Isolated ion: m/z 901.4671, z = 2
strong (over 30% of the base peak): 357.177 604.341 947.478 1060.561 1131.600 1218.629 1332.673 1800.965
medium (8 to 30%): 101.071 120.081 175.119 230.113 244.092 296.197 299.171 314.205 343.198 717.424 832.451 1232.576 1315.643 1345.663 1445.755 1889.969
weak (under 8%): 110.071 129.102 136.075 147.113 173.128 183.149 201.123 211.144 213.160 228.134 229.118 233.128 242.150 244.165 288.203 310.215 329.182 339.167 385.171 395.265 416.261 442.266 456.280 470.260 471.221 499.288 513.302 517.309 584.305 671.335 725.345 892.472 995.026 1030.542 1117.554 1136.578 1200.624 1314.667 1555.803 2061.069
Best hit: IDQLNSAIDDISTQLR
Confidence in the match: firm
Calculated monoisotopic mass: 1800.9218 Da
Matched intensity: 69%
Bonds covered: 14 of 15
Order taken from the database: I1-D2
Annotation:
101.071,imm(Q)
175.119,y1
201.123,a2
228.134,internal LN
229.118,b2
230.113,internal TQ
242.150,internal QL
244.092,internal DQ
288.203,y2
329.182,a3
339.167,b3-H2O
343.198,internal TQL
357.177,b3
416.261,y3
442.266,a4
470.260,b4
471.221,internal DQLN
517.309,y4
584.305,b5
604.341,y5
671.335,b6
717.424,y6
725.345,b7-NH3
832.451,y7
947.478,y8
1060.561,y9
1131.600,y10
1200.624,y11-H2O
1218.629,y11
1314.667,y12-H2O
1315.643,y12-NH3
1332.673,y12
1445.755,y13
1555.803,y14-H2O

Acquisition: Derived from Nicotiana benthamiana. Sample details: material: leaf nuclear fractions and isolated Cajal bodies; extract: fluorescence-activated sorted nuclei and particles, crosslink reversed; method: label-free, Orbitrap Exploris 480, top20 HCD; pooled peak list. The proteins had been digested by trypsin. Where isotope peaks gave a fragment's charge, it was converted to its singly charged m/z.